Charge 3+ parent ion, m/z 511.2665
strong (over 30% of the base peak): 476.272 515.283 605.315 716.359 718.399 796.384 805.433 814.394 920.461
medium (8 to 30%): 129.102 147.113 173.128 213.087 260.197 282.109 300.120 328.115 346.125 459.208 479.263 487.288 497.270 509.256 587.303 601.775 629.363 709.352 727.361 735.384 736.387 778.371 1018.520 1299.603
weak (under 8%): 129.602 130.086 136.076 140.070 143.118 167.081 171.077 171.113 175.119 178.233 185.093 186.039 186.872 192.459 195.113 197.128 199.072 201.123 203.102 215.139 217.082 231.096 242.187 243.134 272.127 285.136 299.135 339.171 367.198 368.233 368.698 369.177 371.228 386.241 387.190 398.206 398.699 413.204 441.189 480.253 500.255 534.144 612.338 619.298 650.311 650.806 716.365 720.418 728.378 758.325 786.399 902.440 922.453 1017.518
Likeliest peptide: KLGSEPN[+0.9840]SIESEIK (99%)
Mods: deamidation on N7; Cleavages seen: 10 of 13; Order not fixed by the main ion series: K1-L2, G3-S4, S11-E12
Identified fragments:
- y5, 605.32
- b5, 515.28
- y6, 718.40
- b8, 814.39
- y8, 920.46
- y4, 476.27
- b8-H2O, 796.38
- y7, 805.43
- y2, 260.20
- y5-H2O, 587.30
- b5-H2O, 497.27
- y9++, 509.26
- y1-H2O, 129.10
- internal PN[+0.9840], 213.09
- y1, 147.11
- internal PN[+0.9840]S, 300.12
- b7, 727.36
- internal ESE, 346.13
- a5, 487.29
- internal ESE-H2O, 328.12
- internal SI-CO, 173.13
- internal PN[+0.9840]S-H2O, 282.11
- b7-H2O, 709.35
- internal IESE, 459.21
- b2, 242.19
- internal IE, 243.13
- y1-NH3, 130.09
- internal PN[+0.9840]-CO, 185.09
- internal IE-CO, 215.14
- b6, 612.34
- internal SE, 217.08
- internal LGSE, 387.19
- y9-H2O++, 500.26
- b4, 386.24
- internal LG, 171.11
- internal SE-H2O, 199.07
- y9, 1017.52
- b8-H2O++, 398.70
- b4-H2O, 368.23
- internal LG-CO, 143.12
- y3-H2O, 371.23
- a8, 786.40
- y8-H2O, 902.44
- internal SI, 201.12
- internal PN[+0.9840]SI, 413.20

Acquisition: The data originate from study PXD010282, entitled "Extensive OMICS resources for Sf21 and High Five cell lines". The study's record names Spodoptera frugiperda and Trichoplusia ni. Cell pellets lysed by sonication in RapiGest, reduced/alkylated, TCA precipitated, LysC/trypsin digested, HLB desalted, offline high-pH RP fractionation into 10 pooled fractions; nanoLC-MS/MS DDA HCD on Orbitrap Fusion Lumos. Recorded for this sample: strain: High Five; material: cells; extract: tryptic peptides, high pH reversed-phase prefractionated; method: MaxQuant Andromeda peak list, HCD FTMS. The protein sample was treated with trypsin for digestion. These are deconvoluted peaks, so an ion of higher charge, the precursor included, can appear at its 1+ m/z.